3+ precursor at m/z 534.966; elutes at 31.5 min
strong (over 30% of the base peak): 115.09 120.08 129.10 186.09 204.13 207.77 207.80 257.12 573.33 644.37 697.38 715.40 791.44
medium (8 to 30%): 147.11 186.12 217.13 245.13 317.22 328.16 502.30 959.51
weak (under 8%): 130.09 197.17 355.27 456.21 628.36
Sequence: KLLTGDSPFAANALGK
Match confidence: 99%
Mods: none | Formula: C72H119N19O22 | Explained intensity: 86% | Backbone bonds with an ion: 10 of 15 | Neutral mass: 1601.876 Da
Peak annotations: Imm-F = 120.08 | y1-18 = 129.10 | y1-17 = 130.09 | y1 = 147.11 | internal AN = 186.09 | y2-18 = 186.12 | y2 = 204.13 | internal PF-28 = 217.13 | internal PF = 245.13 | internal AAN = 257.12 | y3 = 317.22 | internal AANA = 328.16 | b3 = 355.27 | y5 = 502.30 | y6 = 573.33 | b6 = 628.36 | y7 = 644.37 | b7-18 = 697.38 | b7 = 715.40 | y8 = 791.44 | b9 = 959.51

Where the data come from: Peptides were generated by digestion with trypsin. The mass spectrometer was Q Exactive.